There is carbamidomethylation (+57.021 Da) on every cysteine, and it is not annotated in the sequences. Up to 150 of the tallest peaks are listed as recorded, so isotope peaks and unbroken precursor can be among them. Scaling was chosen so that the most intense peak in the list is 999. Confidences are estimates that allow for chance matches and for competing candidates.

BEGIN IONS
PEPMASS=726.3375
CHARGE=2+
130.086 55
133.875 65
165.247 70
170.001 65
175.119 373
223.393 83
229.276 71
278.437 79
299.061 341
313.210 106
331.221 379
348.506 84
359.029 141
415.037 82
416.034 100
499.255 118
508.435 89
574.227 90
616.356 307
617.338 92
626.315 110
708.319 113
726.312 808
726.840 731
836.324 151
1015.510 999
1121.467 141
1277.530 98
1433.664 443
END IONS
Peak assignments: 175.119: y1, 331.221: y2, 616.356: y5, 1015.510: y8, 574.227: b5, 836.324: b7, 1121.467: b10, 313.210: y2-H2O, 499.255: y8-H2O^2+
Proposed sequence: GTYDHFDGLDRR
Match confidence: 90%
Modifications: none | Theoretical neutral mass: 1450.6589 Da | Mass error: +1.0 ppm | Explained intensity: 42% | Backbone bonds with an ion: 5 of 11 | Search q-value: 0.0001 | Precursor neutral mass: 1450.660 Da | Order not shown by the fragments: G1-D4, F6-D7, G8-D10

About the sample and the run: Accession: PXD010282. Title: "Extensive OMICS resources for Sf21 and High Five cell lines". The study's record names Spodoptera frugiperda and Trichoplusia ni. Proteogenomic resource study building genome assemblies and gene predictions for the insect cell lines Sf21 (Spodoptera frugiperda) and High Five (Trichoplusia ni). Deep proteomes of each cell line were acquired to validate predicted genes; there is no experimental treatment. Conditions of this sample: strain: High Five; material: cells; extract: tryptic peptides, high pH reversed-phase prefractionated; method: MaxQuant Andromeda peak list, HCD FTMS. The protein sample was treated with trypsin for digestion. Processing: isotope clusters collapsed and converted to charge 1; other peaks left as measured.